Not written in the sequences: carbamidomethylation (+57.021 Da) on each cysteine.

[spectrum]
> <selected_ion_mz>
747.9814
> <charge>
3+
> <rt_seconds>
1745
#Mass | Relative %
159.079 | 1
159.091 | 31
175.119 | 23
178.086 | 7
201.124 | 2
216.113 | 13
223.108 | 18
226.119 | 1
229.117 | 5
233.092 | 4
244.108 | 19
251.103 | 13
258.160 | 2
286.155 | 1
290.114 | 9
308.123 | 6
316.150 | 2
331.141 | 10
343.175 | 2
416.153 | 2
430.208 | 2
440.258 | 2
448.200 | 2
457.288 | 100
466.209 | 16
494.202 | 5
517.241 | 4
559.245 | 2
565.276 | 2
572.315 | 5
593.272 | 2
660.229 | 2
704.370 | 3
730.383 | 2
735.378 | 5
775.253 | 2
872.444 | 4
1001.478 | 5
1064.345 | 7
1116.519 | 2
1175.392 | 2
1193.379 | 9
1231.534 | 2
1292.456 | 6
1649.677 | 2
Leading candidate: YSGWVESSDN[Deamidated]DEHYDPGKR (0.40)
Annotation: 159.091 is immonium W; 175.119 is y1+; 201.124 is internal VE-CO; 216.113 is internal GW-CO; 223.108 is a2+; 229.117 is internal VE; 233.092 is b2-H2O+; 244.108 is internal GW; 251.103 is b2+; 258.160 is internal WV-CO; 286.155 is internal WV; 290.114 is b3-H2O+; 308.123 is b3+; 316.150 is internal VES; 331.141 is internal SGW; 343.175 is internal GWV; 416.153 is internal HYD; 430.208 is internal SGWV; 440.258 is y4-NH3+; 457.288 is y4+; 466.209 is a4+; 494.202 is b4+; 565.276 is a5+; 572.315 is y5+; 593.272 is b5+; 735.378 is y6+; 872.444 is y7+; 1001.478 is y8+; 1231.534 is y10+; 1649.677 is y14+

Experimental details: Origin (species): Escherichia coli. Recorded for this sample: run type: fraction series; material: cells; pool: peptides of all growth temperatures (37°C and 42°C); extract: high pH reversed-phase peptide fraction. Proteins were cut into peptides with trypsin. Note that the instrument was Q Exactive.